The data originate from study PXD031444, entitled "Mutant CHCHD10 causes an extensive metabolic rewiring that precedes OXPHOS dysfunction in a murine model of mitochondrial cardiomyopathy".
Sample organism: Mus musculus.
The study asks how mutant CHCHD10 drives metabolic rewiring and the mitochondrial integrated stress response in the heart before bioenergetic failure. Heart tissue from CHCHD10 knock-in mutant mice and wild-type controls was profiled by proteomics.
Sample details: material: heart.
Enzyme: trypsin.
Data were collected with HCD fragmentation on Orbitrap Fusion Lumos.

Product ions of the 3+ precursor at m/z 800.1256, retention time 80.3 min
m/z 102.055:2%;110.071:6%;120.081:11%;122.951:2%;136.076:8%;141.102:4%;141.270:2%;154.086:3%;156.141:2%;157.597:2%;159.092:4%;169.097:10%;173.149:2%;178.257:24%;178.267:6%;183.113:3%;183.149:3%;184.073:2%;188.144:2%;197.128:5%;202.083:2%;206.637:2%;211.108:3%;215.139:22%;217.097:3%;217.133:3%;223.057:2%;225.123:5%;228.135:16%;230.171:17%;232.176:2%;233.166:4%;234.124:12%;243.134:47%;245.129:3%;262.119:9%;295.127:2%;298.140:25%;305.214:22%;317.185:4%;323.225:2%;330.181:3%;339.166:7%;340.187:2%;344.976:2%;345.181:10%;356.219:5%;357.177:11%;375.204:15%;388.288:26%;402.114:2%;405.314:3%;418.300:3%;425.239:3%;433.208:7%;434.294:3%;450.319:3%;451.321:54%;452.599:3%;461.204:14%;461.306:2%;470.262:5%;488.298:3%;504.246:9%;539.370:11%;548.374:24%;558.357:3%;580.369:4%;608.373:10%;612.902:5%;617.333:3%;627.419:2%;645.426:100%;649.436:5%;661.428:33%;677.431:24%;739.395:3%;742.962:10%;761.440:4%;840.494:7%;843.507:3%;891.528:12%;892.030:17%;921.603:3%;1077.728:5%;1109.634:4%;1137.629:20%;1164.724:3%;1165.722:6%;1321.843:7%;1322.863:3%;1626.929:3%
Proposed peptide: IEINFPAEYPFK(tmtpro)PPK(tmtpro) (prob. 0.99)
Modified residues: a TMTpro tag on K12 and a TMTpro tag on K15
Chemical formula: C104[13C]14H178N20[15N]4O28
Matched intensity: 69%
Bond coverage: 11 of 14
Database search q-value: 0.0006
Source protein: Ubiquitin-conjugating enzyme E2 L3 (Ube2l3, P68037)
Protein positions: 53-67
Taxon: Mus musculus
Precursor neutral mass: 2397.355 Da
Stretches of unproven order: I1-E2, P6-E8
Fragment ions: 451.321: y1 | 548.374: y2 | 645.426: y3 | 1077.728: y4 | 539.370: y4^2 | 612.902: y5^2 | 1321.843: y6 | 661.428: y6^2 | 742.962: y7^2 | 891.528: y10^2 | 243.134: b2 | 356.219: b3 | 470.262: b4 | 617.333: b5 | 434.294: y1-NH3 | 627.419: y3-H2O | 225.123: b2-H2O | 215.139: a2 | 141.102: internal PA-CO | 169.097: internal PA | 217.133: internal FP-CO | 228.135: internal IN | 234.124: internal NF-CO | 245.129: internal FP | 262.119: internal NF | 298.140: internal PAE | 339.166: internal EIN-H2O | 357.177: internal EIN | 375.204: internal INF | 461.204: internal PAEY | 504.246: internal EINF | 677.431: internal PFK(tmtpro) | 840.494: internal YPFK(tmtpro) | 102.055: Imm-E | 120.081: Imm-F | 136.076: Imm-Y | 305.214: intact tag | 892.030: y10^2 iso1